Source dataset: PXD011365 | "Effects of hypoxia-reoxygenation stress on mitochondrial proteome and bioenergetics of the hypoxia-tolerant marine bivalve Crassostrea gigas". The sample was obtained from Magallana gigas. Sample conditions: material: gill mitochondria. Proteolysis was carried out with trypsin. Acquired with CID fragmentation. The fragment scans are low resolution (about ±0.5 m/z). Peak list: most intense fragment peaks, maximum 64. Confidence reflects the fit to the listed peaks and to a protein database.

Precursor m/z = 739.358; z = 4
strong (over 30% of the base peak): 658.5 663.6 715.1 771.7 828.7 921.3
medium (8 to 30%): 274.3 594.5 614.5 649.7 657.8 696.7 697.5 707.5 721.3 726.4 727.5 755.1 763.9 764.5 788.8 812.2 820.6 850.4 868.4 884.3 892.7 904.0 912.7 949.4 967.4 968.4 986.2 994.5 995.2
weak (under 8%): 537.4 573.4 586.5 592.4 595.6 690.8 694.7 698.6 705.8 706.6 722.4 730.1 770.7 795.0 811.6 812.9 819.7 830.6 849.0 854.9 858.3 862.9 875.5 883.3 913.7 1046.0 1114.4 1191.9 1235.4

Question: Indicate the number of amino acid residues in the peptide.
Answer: Residue count: 26.

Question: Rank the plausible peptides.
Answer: SGTFQAFEVFGQNLLQNEHYASPDVR (secure)

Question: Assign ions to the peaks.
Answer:
* 715.1 = y12++
* 921.3 = y16++
* 663.6 = y17+++
* 828.7 = y14++
* 771.7 = y13++
* 658.5 = y11++
* 763.9 = b14++
* 967.4 = b9+
* 594.5 = y10++
* 721.3 = b7-H2O+
* 696.7 = y18+++
* 892.7 = y15++
* 868.4 = b8+
* 755.1 = b14-H2O++
* 707.5 = b13++
* 949.4 = b9-H2O+
* 820.6 = b15++
* 994.5 = y17++
* 904.0 = y23+++
* 812.2 = y21+++
* 968.4 = b9+ 13C
* 274.3 = y2+
* 614.5 = y16+++
* 850.4 = b8-H2O+
* 722.4 = b7-H2O+ 13C
* 1235.4 = b22++
* 573.4 = y5+
* 854.9 = y22+++
* 1114.4 = b10+
* 592.4 = b6+
* 875.5 = b16-H2O++
* 537.4 = y9++
* 811.6 = b15-H2O++